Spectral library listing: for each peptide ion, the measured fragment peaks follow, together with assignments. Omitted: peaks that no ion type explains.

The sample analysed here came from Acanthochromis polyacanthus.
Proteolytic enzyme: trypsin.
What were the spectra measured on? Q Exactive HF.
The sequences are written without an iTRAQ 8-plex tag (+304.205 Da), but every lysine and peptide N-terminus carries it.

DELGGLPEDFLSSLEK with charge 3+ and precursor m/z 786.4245
m/z 102.055 (I 9) "imm E"
m/z 305.210 (I 35) "whole tag"
m/z 420.238 (I 15) "b1"
m/z 434.256 (I 11) "y5++"
m/z 451.315 (I 93) "y1"
m/z 562.349 (I 13) "y2-H2O"
m/z 580.359 (I 40) "y2"
m/z 693.443 (I 17) "y3"
m/z 776.408 (I 38) "b5"
m/z 780.477 (I 22) "y4"
m/z 861.501 (I 18) "a6"
m/z 867.509 (I 26) "y5"
m/z 889.491 (I 100) "b6"
m/z 1230.619 (I 29) "b9"
Confidence: almost certain

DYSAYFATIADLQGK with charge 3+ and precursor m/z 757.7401
m/z 101.071 (I 10) "imm Q"
m/z 136.076 (I 100) "imm Y"
m/z 187.144 (I 17) "int(TI-CO)"
m/z 215.139 (I 11) "int(TI)"
m/z 300.154 (I 10) "int(IAD)"
m/z 305.210 (I 38) "whole tag"
m/z 420.235 (I 24) "b1"
m/z 451.315 (I 92) "y1"
m/z 468.274 (I 15) "y6++"
m/z 508.336 (I 85) "y2"
m/z 583.295 (I 10) "b2"
m/z 618.381 (I 11) "y3-H2O"
m/z 619.368 (I 20) "y3-NH3"
m/z 636.394 (I 23) "y3"
m/z 670.326 (I 10) "b3"
m/z 723.358 (I 14) "b4-H2O"
m/z 741.367 (I 59) "b4"
m/z 749.479 (I 25) "y4"
m/z 864.501 (I 23) "y5"
m/z 904.430 (I 83) "b5"
m/z 935.540 (I 25) "y6"
m/z 1051.504 (I 24) "b6"
m/z 1122.531 (I 19) "b7"
m/z 1205.570 (I 37) "b8-H2O"
m/z 1223.569 (I 9) "b8"
Confidence: almost certain

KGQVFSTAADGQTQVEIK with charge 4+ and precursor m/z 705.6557
m/z 101.071 (I 20) "imm Q"
m/z 102.055 (I 6) "imm E"
m/z 305.210 (I 37) "whole tag"
m/z 451.316 (I 100) "y1"
m/z 461.801 (I 11) "b3++"
m/z 511.331 (I 15) "b4++"
m/z 564.401 (I 43) "y2"
m/z 584.868 (I 14) "b5++"
m/z 628.376 (I 9) "b6++"
m/z 669.902 (I 13) "b7-H2O++"
m/z 675.440 (I 13) "y3-H2O"
m/z 678.910 (I 12) "b7++"
m/z 693.444 (I 47) "y3"
m/z 714.427 (I 21) "b8++"
m/z 749.941 (I 19) "b9++"
m/z 792.515 (I 26) "y4"
m/z 807.456 (I 23) "b10++"
m/z 835.965 (I 9) "b11++"
m/z 899.995 (I 8) "b12++"
m/z 903.543 (I 9) "y5-NH3"
m/z 1021.623 (I 7) "y6"
Confidence: almost certain

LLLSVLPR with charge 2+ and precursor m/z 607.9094
m/z 112.087 (I 10) "imm R-NH3"
m/z 158.093 (I 8) "y1-NH3"
m/z 175.119 (I 44) "y1"
m/z 255.145 (I 44) "y2-NH3"
m/z 272.172 (I 30) "y2"
m/z 368.232 (I 9) "y3-NH3"
m/z 390.300 (I 18) "a1"
m/z 418.294 (I 100) "b1"
m/z 531.377 (I 22) "b2"
m/z 571.357 (I 26) "y5"
m/z 644.464 (I 12) "b3"
m/z 684.444 (I 30) "y6"
m/z 713.488 (I 11) "b4-H2O"
m/z 731.500 (I 12) "b4"
m/z 797.526 (I 69) "y7"
m/z 812.544 (I 10) "b5-H2O"
Confidence: almost certain

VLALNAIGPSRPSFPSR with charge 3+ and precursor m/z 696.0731
m/z 112.087 (I 12) "imm R-NH3"
m/z 158.093 (I 12) "y1-NH3"
m/z 175.119 (I 88) "y1"
m/z 299.172 (I 19) "int(ALN)"
m/z 305.209 (I 34) "whole tag"
m/z 342.176 (I 13) "y3-NH3"
m/z 359.203 (I 13) "y3"
m/z 370.209 (I 11) "int(ALNA)"
m/z 376.291 (I 14) "a1"
m/z 404.278 (I 100) "b1"
m/z 517.361 (I 26) "b2"
m/z 588.401 (I 32) "b3"
m/z 690.357 (I 36) "y6"
m/z 701.481 (I 10) "b4"
m/z 785.433 (I 10) "y15++"
m/z 815.527 (I 15) "b5"
m/z 841.969 (I 24) "y16++"
m/z 886.564 (I 15) "b6"
m/z 1013.522 (I 15) "y9-NH3"
m/z 1070.539 (I 36) "y10-NH3"
m/z 1183.615 (I 8) "y11-NH3"
Confidence: almost certain